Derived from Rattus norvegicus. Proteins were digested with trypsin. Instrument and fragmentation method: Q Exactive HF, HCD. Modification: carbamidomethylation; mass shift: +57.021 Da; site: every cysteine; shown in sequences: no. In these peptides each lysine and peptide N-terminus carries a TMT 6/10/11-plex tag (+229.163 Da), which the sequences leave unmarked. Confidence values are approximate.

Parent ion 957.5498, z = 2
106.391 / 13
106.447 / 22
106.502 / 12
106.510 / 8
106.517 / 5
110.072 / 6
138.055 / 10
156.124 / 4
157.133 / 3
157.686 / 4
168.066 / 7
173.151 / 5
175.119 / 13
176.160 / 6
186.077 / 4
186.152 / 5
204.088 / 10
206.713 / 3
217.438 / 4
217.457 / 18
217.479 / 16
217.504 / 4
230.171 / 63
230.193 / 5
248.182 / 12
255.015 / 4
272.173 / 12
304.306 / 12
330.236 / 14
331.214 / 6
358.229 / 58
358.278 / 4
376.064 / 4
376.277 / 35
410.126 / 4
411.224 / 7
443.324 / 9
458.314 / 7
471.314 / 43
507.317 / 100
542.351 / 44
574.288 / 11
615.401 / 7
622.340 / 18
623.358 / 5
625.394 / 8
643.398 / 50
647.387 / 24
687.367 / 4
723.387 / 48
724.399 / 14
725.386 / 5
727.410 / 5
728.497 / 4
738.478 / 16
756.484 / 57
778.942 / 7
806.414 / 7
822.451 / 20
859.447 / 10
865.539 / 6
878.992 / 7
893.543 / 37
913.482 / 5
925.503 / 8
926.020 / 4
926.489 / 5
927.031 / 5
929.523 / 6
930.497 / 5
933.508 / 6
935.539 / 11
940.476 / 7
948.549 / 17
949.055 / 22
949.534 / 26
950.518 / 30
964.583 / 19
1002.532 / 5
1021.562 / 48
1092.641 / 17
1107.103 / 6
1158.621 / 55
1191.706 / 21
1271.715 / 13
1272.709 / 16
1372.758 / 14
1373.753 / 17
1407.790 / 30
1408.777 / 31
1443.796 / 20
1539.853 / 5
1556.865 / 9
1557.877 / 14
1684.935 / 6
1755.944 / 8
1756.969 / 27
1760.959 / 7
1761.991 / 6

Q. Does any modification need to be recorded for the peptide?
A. None to report.

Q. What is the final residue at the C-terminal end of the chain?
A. K, lysine.

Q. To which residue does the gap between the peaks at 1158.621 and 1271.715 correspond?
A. A gap of 113.094 fits leucine or isoleucine (L/I), residue mass 113.084.

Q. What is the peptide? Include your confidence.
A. QIATLHAQVTDMK
Est. probability: 0.99

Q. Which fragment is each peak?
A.
507.317	y2
230.171	intact tag
358.229	b1
756.484	b5
1158.621	y8
643.398	b4
723.387	y4
1021.562	y7
542.351	b3
471.314	b2
893.543	b6
376.277	y1
1407.790	b11
950.518	y6
949.055	precursor-H2O^2 isotope
1191.706	b9
1443.796	y11
822.451	y5
964.583	b7
622.340	y3
1092.641	b8
1373.753	y10 isotope
948.549	precursor-H2O^2
738.478	b5-H2O
1272.709	y9 isotope
1372.758	y10
1557.877	y12 isotope
330.236	a1
1271.715	y9
1556.865	y12
443.324	a2
625.394	b4-H2O
615.401	a4
778.942	y12^2
110.072	Imm-H
933.508	y6-NH3
1539.853	y12-NH3

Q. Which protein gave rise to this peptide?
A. Myosin-9 (Myh9, Q62812), residues 1359 to 1371.

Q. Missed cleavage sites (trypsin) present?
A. Missed cleavages: none.

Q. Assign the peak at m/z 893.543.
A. m/z 893.543 = b6; the first 6 residues (QIATLH), charge 1+.